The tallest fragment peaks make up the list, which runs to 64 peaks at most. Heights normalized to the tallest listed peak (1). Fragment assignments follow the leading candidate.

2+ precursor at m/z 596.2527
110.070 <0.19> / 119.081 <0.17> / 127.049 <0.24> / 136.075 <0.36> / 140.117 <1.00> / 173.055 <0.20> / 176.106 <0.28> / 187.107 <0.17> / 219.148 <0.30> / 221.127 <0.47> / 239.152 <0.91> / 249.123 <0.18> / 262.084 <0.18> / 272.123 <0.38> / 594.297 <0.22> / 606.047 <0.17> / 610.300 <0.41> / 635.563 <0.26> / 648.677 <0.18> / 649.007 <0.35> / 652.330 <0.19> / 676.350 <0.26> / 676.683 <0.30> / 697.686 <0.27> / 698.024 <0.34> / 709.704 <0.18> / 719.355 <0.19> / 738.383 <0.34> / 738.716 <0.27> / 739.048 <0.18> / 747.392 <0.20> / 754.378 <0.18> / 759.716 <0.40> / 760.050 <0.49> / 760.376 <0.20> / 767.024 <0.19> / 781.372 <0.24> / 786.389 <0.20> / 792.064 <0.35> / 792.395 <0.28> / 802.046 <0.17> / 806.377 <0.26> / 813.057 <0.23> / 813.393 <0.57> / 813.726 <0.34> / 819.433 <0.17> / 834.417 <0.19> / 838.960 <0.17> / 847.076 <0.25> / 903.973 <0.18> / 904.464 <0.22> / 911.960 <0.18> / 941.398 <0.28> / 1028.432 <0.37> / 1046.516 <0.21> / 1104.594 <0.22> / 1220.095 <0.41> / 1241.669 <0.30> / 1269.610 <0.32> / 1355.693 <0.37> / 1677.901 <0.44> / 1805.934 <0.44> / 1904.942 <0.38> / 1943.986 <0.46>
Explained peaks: 652.33 = y_6+ | 781.37 = y_7+ | 941.40 = y_8+ | 1028.43 = y_9+ | 136.08 = immonium Y
Suggested sequence: YSC(cam)EFDGVSK (confidence 90%)
PTMs: carbamidomethylation on C3
Chemical formula: C51H74N12O19S
Bonds covered: 4 of 9
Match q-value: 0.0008
Species: Drosophila melanogaster
Observed mass: 1190.491 Da

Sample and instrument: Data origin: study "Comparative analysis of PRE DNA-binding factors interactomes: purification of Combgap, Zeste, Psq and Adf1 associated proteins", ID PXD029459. The sample comes from Drosophila melanogaster. Experimental condition: strain: S2 cells; material: nuclear extract; extract: immunoprecipitation eluate. Proteins were digested with trypsin. These spectra were measured on Orbitrap Fusion Lumos.